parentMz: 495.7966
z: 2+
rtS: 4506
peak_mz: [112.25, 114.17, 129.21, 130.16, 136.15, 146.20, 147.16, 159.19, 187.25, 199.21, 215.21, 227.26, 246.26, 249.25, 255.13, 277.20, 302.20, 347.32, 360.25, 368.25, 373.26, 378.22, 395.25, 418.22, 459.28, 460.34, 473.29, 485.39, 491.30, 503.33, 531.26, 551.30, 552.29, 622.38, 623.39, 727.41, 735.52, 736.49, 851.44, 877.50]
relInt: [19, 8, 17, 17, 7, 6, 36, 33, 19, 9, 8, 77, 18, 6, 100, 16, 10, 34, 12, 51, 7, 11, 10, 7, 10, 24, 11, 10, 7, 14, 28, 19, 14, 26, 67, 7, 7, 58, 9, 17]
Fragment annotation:
mz,ion
255.13,b2
227.26,a2
623.39,y5
736.49,y6
368.25,b3
147.16,y1
347.32,y3
531.26,b4
460.34,y4
112.25,a1
246.26,y2
130.16,y1-NH3
129.21,y1-H2O
503.33,a4
851.44,y7
136.15,Imm-Y
727.41,b6-H2O
Top hit: (+26.02)-LDLYITVK, high
Modified residues: an acetaldehyde adduct on the N-terminus; Calculated mass: 989.5797 Da; Error: -1.1 ppm; Cleavages seen: 7 of 7; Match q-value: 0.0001; Observed mass: 989.579 Da

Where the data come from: Sample details: organism: Salmonella enterica serovar Typhimurium; material: cells; medium: M9CA medium with glucose. The enzyme used for digestion was trypsin. Instrument for these spectra: Orbitrap Fusion Lumos. Fragment masses are of low resolution, good to about 0.5 m/z.